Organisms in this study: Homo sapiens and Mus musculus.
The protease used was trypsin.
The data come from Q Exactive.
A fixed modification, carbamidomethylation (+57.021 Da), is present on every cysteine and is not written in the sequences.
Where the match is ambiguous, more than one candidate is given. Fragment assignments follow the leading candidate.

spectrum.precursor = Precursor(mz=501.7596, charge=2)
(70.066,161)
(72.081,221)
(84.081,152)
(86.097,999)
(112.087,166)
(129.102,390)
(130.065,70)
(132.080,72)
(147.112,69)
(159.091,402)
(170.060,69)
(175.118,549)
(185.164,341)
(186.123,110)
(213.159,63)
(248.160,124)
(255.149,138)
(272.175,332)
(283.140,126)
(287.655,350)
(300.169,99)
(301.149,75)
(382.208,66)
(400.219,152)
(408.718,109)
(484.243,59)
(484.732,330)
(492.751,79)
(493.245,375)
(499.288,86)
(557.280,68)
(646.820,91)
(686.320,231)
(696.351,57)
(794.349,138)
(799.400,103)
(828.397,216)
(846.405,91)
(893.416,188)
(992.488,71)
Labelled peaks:
ion	m/z
y1 +R	175.118
y4^2+ +QRD	287.655
y6^2+ +LE	408.718
b2 +WL	300.169
b6	828.397
y5-NH3	686.320
y6-NH3	799.400
b5-NH3	696.351
a2	272.175
prec-H2O^2+	492.751
prec-NH3^2+	493.245
imm L/I	86.097
imm R-NH3	112.087
imm W	159.091
Top hit: WLEQRDR [0.95]
PTMs: none
Monoisotopic mass: 1001.5043 Da
Explained intensity: 54%
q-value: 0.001
Order not fixed by the main ion series: Q4-D6